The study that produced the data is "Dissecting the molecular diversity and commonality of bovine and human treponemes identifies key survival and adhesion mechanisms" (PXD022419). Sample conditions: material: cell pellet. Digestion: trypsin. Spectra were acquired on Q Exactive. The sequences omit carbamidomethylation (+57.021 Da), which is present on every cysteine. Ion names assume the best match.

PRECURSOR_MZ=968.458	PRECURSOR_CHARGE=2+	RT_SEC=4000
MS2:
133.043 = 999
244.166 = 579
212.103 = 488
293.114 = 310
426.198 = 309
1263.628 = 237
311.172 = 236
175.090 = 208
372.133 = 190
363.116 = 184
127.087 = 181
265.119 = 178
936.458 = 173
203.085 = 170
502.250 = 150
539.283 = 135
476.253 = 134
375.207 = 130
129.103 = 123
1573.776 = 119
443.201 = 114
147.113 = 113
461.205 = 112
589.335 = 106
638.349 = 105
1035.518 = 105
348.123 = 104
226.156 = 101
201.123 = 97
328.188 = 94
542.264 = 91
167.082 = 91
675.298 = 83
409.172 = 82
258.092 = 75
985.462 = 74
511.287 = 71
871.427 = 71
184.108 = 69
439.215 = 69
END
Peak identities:
y1	147.113
y2	244.166
y3	375.207
y4	476.253
y5	589.335
y8	936.458
y9	1035.518
y11	1263.628
y14	1573.776
b2	203.085
b3	363.116
y1-H2O	129.103
y2-H2O	226.156
a2	175.090
int PNV	311.172
int VDL	328.188
int TMD	348.123
int CPN	372.133
int PNVD	426.198
int TMDI	461.205
int PNVDL	539.283
int PNVDLV	638.349
immonium C(cam)	133.043
Match: AMCPNVDLVTMDITMPK [0.99]
Formula: C81H138N20O26S4
Calculated mass: 1934.8974 Da
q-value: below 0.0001